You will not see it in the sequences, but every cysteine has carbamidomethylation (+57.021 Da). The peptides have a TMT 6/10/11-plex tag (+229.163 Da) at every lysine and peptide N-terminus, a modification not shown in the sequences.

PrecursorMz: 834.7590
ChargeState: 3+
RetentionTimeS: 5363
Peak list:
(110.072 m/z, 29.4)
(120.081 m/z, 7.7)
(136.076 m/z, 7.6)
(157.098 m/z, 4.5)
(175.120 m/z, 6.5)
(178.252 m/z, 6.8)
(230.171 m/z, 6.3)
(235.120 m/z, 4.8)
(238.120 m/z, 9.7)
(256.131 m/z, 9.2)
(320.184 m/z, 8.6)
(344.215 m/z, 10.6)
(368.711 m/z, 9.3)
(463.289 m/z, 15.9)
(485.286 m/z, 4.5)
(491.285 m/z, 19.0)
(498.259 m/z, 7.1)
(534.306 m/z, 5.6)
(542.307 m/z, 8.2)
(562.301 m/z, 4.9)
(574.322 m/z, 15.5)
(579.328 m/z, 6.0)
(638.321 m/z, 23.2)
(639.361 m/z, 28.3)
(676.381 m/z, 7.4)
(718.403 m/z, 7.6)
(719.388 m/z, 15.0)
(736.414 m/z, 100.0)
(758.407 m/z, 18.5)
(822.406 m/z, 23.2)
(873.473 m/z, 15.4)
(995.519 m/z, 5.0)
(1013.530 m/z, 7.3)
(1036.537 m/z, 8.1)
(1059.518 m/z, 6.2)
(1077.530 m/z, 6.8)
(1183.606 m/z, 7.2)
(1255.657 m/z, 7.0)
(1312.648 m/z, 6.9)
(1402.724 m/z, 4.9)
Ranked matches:
- NFM[Oxidation]PSPGTIEFYHPPGGPGVR, probability 0.99
Modified residues: oxidation on M3
Chemical formula: C112[13C]4H169N28[15N]O31S
Calculated monoisotopic mass: 2501.2365 Da
Precursor error: +7.5 ppm
Intensity explained: 91%
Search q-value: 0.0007
Protein match: Biotin carboxylase (Dhaf_3507, B8FQ64)
Species: Desulfitobacterium hafniense
Peak annotations: 110.072 -> immonium H, 120.081 -> immonium F, 136.076 -> immonium Y, 157.098 -> GV internal, 175.120 -> y1, 230.171 -> tag ion, 235.120 -> HP internal, 238.120 -> PGT-H2O internal, 256.131 -> PGT internal, 320.184 -> y7(2+), 344.215 -> b1, 368.711 -> y8(2+), 463.289 -> a2, 485.286 -> y5, 491.285 -> b2, 498.259 -> PGTIE internal, 542.307 -> y6, 574.322 -> b3-CH4SO, 638.321 -> b3, 639.361 -> y7, 719.388 -> y8-NH3, 736.414 -> y8, 758.407 -> b5-CH4SO, 822.406 -> b5, 873.473 -> y9, 1013.530 -> b8-CH4SO, 1036.537 -> y10, 1059.518 -> b8-H2O, 1077.530 -> b8, 1183.606 -> y11, 1255.657 -> b10-CH4SO, 1312.648 -> y12, 1402.724 -> b11-CH4SO

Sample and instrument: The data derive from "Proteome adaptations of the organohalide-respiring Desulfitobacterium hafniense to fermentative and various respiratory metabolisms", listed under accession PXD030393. The sample material stems from Desulfitobacterium hafniense DCB-2. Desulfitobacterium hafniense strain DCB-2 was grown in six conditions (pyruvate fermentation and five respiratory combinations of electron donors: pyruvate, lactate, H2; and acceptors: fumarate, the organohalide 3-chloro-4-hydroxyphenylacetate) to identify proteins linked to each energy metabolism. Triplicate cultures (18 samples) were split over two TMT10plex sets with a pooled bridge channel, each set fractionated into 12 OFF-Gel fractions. Sample details: strain: DCB-2; material: cells; extract: OFF-Gel peptide fraction; fraction: 10. The digestion used trypsin. The fragmentation method was HCD, and the measurements were made on Orbitrap Fusion Lumos.